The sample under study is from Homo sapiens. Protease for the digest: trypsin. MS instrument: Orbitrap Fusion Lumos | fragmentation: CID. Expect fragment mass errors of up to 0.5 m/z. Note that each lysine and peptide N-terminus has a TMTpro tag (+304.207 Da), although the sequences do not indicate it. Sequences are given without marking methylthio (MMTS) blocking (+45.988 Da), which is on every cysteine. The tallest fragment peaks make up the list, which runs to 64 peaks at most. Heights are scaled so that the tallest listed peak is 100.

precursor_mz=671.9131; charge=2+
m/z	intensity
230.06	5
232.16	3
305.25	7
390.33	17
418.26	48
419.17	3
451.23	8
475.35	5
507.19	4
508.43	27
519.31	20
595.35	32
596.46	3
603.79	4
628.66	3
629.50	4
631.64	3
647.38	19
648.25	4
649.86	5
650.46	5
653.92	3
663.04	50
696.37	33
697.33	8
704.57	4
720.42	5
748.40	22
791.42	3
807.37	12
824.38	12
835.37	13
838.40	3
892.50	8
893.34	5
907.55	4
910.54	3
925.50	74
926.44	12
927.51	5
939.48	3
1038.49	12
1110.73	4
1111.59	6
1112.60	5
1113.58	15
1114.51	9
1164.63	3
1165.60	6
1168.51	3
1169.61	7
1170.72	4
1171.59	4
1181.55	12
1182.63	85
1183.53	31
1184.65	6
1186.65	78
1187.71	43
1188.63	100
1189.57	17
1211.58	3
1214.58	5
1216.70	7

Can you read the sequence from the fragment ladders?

The precursor's neutral mass is 1341.812 Da, given m/z 671.9131 and charge 2+.

With water plus a proton (19.018) as the starting point, the y ladder from the C-terminus reads:
y1 451.23: +432.21 = K(+304.21)
y2 508.43: +57.20 = G
y3 595.35: +86.92 = S
y4 696.37: +101.02 = T
y5 824.38: +128.01 = Q
y6 925.50: +101.12 = T
Step from the last y ion to MH+: 417.32 = L/I with the terminal +304.21

The b ladder begins at 1.007 (a proton) and is read from the N-terminus:
b1 418.26: +417.25 = L/I with the terminal +304.21
b2 519.31: +101.05 = T
b3 647.38: +128.07 = Q
b4 748.40: +101.02 = T
b5 835.37: +86.97 = S
b6 892.50: +57.13 = G
(MH+ - H2O) less the final b ion: 432.31 = K(+304.21)

We match the spectrum to LTQTSGK, calculated mass 1341.811 Da. The mass differences alone cannot distinguish L from I.

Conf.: 0.99
Identified fragments:
451.23  y1
508.43  y2
595.35  y3
696.37  y4
824.38  y5
925.50  y6
418.26  b1
519.31  b2
647.38  b3
748.40  b4
835.37  b5
892.50  b6
807.37  y5-NH3
907.55  y6-H2O
629.50  b3-H2O
390.33  a1
720.42  a4
663.04  p-H2O++
419.17  b1 M+1
596.46  y3 M+1
648.25  b3 M+1
697.33  y4 M+1
893.34  b6 M+1
926.44  y6 M+1